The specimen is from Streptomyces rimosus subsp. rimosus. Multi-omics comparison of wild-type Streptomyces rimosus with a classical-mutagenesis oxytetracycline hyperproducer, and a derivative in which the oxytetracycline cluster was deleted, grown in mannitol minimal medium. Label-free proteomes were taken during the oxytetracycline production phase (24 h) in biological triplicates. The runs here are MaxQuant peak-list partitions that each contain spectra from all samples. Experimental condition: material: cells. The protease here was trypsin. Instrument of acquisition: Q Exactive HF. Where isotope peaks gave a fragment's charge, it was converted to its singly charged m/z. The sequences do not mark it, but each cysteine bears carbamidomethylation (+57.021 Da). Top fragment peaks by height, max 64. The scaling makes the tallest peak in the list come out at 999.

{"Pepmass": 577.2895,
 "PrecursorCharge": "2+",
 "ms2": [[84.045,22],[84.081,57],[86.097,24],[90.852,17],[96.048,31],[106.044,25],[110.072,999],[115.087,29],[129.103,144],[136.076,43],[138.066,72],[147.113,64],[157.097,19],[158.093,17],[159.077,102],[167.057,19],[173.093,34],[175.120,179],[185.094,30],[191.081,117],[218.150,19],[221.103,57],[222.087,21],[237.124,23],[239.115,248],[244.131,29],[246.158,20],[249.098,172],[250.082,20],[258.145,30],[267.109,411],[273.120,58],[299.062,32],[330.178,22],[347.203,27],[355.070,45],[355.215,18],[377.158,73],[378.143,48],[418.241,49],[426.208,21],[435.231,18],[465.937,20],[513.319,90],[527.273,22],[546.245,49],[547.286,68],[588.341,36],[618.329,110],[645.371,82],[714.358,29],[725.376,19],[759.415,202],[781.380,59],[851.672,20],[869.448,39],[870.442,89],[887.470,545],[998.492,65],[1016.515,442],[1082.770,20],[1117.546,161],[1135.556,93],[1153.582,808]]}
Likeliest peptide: HEQNGGLATAR (99%)
Molecular formula: C46H76N18O17
Precursor mass error: +0.7 ppm
Explained intensity: 73%
Bonds covered: 9 of 10
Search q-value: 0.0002
Measured neutral mass: 1152.564 Da
Residues the ladder does not order: G6-L7
Labelled peaks: 84.045 E-H2O immonium, 86.097 L/I immonium, 110.072 H immonium, 158.093 y1-NH3, 173.093 internal AT, 175.120 y1, 239.115 a2, 244.131 internal ATA, 246.158 y2, 249.098 b2-H2O, 267.109 b2, 330.178 y3-NH3, 347.203 y3, 377.158 b3-H2O, 378.143 b3-NH3, 418.241 y4, 435.231 y9-H2O++, 513.319 y5-H2O, 588.341 y6, 645.371 y7, 759.415 y8, 869.448 y9-H2O, 870.442 y9-NH3, 887.470 y9, 998.492 y10-H2O, 1016.515 y10, 1153.582 p